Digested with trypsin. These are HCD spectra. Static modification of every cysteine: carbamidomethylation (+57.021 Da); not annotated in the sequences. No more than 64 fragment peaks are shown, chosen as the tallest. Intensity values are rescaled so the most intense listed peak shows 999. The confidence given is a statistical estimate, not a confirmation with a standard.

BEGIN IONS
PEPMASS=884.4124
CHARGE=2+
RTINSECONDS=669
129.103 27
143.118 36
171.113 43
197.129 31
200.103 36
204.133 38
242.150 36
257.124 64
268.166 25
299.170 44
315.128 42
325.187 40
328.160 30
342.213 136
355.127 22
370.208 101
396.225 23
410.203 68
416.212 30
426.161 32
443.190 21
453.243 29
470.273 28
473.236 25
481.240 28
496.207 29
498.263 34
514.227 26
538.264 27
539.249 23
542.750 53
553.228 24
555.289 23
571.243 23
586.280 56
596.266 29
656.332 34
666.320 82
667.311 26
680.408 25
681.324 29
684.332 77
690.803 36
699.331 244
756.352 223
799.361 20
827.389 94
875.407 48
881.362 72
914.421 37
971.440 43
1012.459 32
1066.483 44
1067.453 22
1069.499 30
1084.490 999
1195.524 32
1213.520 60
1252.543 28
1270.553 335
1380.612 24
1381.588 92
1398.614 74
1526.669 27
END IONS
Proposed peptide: GLAGAQGEP[Oxidation]GSAGP[Oxidation]P[Oxidation]GPDGK (confidence 0.90)
Backbone bonds with an ion: 16 of 19
Measured neutral mass: 1766.810 Da
Order taken from the database: G1-L2, P17-D18, G19-K20
Matched peaks: y1-H2O (129.103), a2 (143.118), b2 (171.113), AQ internal (200.103), y2 (204.133), b3 (242.150), GAQ internal (257.124), b4 (299.170), QGE internal (315.128), AGAQ internal (328.160), a5 (342.213), b5 (370.208), y4 (416.212), a6 (470.273), y5 (473.236), b6-NH3 (481.240), P[Oxidation]P[Oxidation]GPD internal (496.207), b6 (498.263), b7-NH3 (538.264), y12++ (542.750), P[Oxidation]P[Oxidation]GPDG internal (553.228), b7 (555.289), y6 (586.280), a8 (656.332), b8-H2O (666.320), b8-NH3 (667.311), y7-H2O (681.324), b8 (684.332), y15-H2O++ (690.803), y7 (699.331), y8 (756.352), y18++ (799.361), y9 (827.389), precursor-H2O++ (875.407), y10 (914.421), y11 (971.440), b12 (1012.459), y12-H2O (1066.483), y12-NH3 (1067.453), b13 (1069.499), y12 (1084.490), y13-H2O (1195.524), y13 (1213.520), y14-H2O (1252.543), y14 (1270.553), y15-H2O (1380.612), y15-NH3 (1381.588), y15 (1398.614), y17 (1526.669)